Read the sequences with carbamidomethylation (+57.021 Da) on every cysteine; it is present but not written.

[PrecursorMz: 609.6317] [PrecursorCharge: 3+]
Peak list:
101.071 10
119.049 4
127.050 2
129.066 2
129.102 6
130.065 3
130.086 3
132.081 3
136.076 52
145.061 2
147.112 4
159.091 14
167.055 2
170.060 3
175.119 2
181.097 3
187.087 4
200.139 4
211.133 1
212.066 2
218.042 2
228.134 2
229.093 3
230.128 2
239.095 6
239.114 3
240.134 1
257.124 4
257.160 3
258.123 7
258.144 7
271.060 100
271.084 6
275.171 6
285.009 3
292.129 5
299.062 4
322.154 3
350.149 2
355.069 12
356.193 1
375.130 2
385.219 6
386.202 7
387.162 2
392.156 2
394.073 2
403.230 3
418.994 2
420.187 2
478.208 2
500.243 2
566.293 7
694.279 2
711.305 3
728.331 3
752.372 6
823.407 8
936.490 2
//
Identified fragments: imm. Q 101.071, b2-H2O 127.050, y1-H2O 129.102, y1-NH3 130.086, imm. Y 136.076, b2 145.061, y1 147.112, imm. W 159.091, y2-H2O 257.160, y2-NH3 258.144, y2 275.171, internal QNI 356.193, y3-H2O 385.219, y3-NH3 386.202, b4 387.162, internal NNY 392.156, y3 403.230, internal YQQ 420.187, internal WYQ 478.208, b5 500.243, y4 566.293, b7-NH3 711.305, b7 728.331, y5 752.372, y6 823.407, y7 936.490
Candidate: GSQNINNYLAWYQQK (very strong)
Modified residues: none; Formula: C82H119N23O25; Mass error: -0.8 ppm; Share of listed intensity explained: 45%; Cleavages seen: 11 of 14; Species: Rattus norvegicus

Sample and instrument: The origin of the sample is Rattus norvegicus. Sample details: method: nanoLC-MS/MS, data-dependent acquisition, label-free. Digested with trypsin.